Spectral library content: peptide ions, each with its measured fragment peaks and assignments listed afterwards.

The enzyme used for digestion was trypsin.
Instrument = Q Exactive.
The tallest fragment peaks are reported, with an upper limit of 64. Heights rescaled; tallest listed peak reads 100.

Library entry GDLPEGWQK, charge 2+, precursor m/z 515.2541
120.081  41
127.050  12
129.066  8
129.102  100 "y1-H2O"
130.065  8
130.087  16 "y1-NH3"
136.076  29
141.065  7
141.102  7
143.118  12
147.077  7
147.113  17 "y1"
155.081  8
157.133  11
159.076  9
159.092  18 "W immonium"
169.097  7
169.133  10
171.112  9
173.056  11 "b2"
173.092  10
173.128  11
175.119  20
183.113  10
183.149  16
185.091  8
185.166  7
187.071  9
197.128  10
199.108  20
201.123  17
211.143  9
212.102  8
213.087  8
215.139  14
226.118  11
227.102  27
229.155  17
240.134  26
244.107  10
253.094  7
254.149  7
257.134  10
257.167  10
258.144  39 "a3"
275.171  14 "y2"
284.123  22 "internal PEG"
285.134  14
286.139  19 "b3"
302.133  7
338.181  14
372.163  7 "internal GWQ"
372.686  24 "y6^2"
373.195  8
442.209  26
461.252  7 "y3"
470.203  15 "internal PEGW"
487.224  7
518.273  34 "y4"
598.257  9 "internal PEGWQ"
629.305  7 "y5-H2O"
647.314  25 "y5"
744.367  51 "y6"
858.470  7
Probability: 0.99

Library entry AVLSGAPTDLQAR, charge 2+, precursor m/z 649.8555
120.081  39
129.102  100
130.065  7
136.076  24
143.118  37 "a2"
147.113  9
157.060  8
157.133  6
158.092  6 "y1-NH3"
159.076  9
159.092  12
171.113  37 "b2"
173.128  14
175.072  8
175.119  29 "y1"
183.113  7
183.149  17
185.091  9
185.165  9
186.123  7
187.073  7
187.108  6
197.128  12
199.107  10
201.123  30
203.066  22
211.144  9
213.087  16
215.139  15
216.098  10 "internal SGA"
217.082  10
226.118  12 "internal GAP"
226.155  7
227.102  10
229.115  7
229.155  26
230.113  9
240.134  21 "internal LSG-H2O"
242.150  6
243.133  7
244.166  7
249.124  8
258.145  11 "internal LSG"
260.088  37
287.136  11
295.140  7
313.151  11 "internal SGAP"
314.135  13 "internal PTD"
327.167  14 "internal GAPT"
331.161  9
400.717  8 "y7^2"
487.299  32 "y4"
529.312  9
602.329  7 "y5"
626.368  20
703.385  7
727.410  31
784.396  7
800.426  72 "y7"
871.468  9 "y8"
928.485  25 "y9"
939.491  34
1015.516  32 "y10"
1128.602  10 "y11"
Probability: 0.99